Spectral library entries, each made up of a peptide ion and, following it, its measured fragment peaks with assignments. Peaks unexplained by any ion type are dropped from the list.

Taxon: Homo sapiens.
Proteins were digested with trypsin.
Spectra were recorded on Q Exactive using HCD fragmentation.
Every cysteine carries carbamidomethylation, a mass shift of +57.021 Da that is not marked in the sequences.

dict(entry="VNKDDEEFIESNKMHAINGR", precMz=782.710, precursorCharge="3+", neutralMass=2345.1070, productMz=[120.081, 175.119, 186.124, 197.092, 214.118, 232.140, 243.145, 325.186, 334.185, 346.183, 399.703, 440.213, 457.240, 459.266, 463.751, 489.144, 520.772, 530.304, 564.289, 572.267, 628.810, 667.361, 685.352, 711.671, 749.684, 758.886, 776.702, 777.034, 798.402, 814.897, 823.411, 879.421, 887.928, 926.497, 945.441, 977.418, 993.946, 994.446, 1002.955, 1040.540, 1057.992, 1058.497, 1067.003, 1090.501, 1127.570, 1256.613, 1369.694], y=[8, 7, 8, 13, 19, 7, 24, 9, 19, 24, 8, 7, 14, 26, 11, 10, 9, 50, 25, 9, 21, 100, 22, 54, 40, 37, 7, 33, 71, 7, 25, 10, 28, 16, 51, 11, 7, 18, 88, 13, 8, 14, 38, 8, 31, 33, 12], label=["immonium F", "y1", "a2", "b2-NH3", "b2", "y2", "internal NK", "b3-NH3", "y6++", "y3", "y7++", "b4-NH3", "b4", "y4", "y8++", "internal DDEE", "y9++", "y5", "y10++", "b5", "y11++", "y6", "y12++", "y18+++", "y19+++", "y13++", "precursor-H2O+++", "precursor-NH3+++", "y7", "y14-NH3++", "y14++", "y15-NH3++", "y15++", "y8", "y16++", "b8", "y17-H2O++", "y17-NH3++", "y17++", "y9", "b18++", "y18-NH3++", "y18++", "b9", "y10", "y11", "y12"])
Chance of being right: 0.99